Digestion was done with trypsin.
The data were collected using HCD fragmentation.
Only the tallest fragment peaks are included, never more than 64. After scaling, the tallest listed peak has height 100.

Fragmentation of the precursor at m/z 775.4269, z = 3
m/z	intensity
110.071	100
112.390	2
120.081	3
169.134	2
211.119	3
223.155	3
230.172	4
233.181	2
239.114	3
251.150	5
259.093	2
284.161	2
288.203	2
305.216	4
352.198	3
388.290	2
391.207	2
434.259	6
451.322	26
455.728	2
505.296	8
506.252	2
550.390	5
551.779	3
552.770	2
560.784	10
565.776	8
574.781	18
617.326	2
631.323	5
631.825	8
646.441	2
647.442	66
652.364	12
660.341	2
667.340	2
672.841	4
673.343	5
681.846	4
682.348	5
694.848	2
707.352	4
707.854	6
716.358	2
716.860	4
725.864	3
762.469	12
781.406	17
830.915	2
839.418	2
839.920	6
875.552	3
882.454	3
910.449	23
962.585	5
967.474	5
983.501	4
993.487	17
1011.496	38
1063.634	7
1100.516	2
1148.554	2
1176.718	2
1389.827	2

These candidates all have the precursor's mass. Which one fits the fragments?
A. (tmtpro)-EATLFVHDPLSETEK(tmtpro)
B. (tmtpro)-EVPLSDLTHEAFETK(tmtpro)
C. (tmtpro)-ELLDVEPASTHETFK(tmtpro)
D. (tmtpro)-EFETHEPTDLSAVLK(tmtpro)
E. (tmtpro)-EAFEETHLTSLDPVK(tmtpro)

Answer E: (tmtpro)-EAFEETHLTSLDPVK(tmtpro).

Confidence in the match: 99%
Fragment annotation: Imm-H at 110.071 | Imm-F at 120.081 | TH-CO internal at 211.119 | HL-CO internal at 223.155 | TH internal at 239.114 | HL internal at 251.150 | EE internal at 259.093 | cleaved tag at 305.216 | THL internal at 352.198 | b1 at 434.259 | y1 at 451.322 | b2 at 505.296 | y2 at 550.390 | b7-H2O 2+ at 565.776 | b7 2+ at 574.781 | b8 2+ at 631.323 | b8 2+ M+1 at 631.825 | y3 at 647.442 | b3 at 652.364 | b9-H2O 2+ at 672.841 | b9-H2O 2+ M+1 at 673.343 | b9 2+ at 681.846 | b9 2+ M+1 at 682.348 | b10-H2O 2+ at 716.358 | y4 at 762.469 | b4 at 781.406 | b12 2+ at 839.418 | y5 at 875.552 | a5 at 882.454 | b5 at 910.449 | y6 at 962.585 | a6 at 983.501 | b6-H2O at 993.487 | b6 at 1011.496 | y7 at 1063.634 | b7 at 1148.554 | y8 at 1176.718